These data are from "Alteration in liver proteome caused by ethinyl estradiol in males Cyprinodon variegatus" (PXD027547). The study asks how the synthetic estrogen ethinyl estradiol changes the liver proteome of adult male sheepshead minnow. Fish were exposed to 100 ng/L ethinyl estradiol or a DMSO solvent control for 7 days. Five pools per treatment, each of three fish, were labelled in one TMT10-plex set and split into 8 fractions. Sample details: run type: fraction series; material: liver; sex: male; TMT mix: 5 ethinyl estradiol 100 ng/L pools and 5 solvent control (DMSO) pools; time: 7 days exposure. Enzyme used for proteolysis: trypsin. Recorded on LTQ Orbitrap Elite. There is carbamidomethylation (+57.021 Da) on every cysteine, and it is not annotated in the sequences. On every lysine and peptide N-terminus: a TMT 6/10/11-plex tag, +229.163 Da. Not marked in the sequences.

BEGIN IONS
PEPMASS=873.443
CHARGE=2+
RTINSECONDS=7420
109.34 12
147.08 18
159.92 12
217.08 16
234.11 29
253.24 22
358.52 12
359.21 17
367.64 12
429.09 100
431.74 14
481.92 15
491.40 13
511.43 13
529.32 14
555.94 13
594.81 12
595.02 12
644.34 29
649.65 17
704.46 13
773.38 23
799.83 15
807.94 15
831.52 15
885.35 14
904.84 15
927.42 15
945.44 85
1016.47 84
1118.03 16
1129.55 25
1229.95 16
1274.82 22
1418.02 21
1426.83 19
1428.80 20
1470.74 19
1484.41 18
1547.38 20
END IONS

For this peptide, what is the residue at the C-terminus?
Glutamine [Q].

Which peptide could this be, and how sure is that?
EVADEGDALVAGGVSQ 99%

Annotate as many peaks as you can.
147.08 y1+, 217.08 y2-NH3+, 234.11 y2+, 359.21 b1+, 529.32 b3+, 644.34 b4+, 773.38 b5+, 927.42 b7-H2O+, 945.44 b7+, 1016.47 b8+, 1129.55 b9+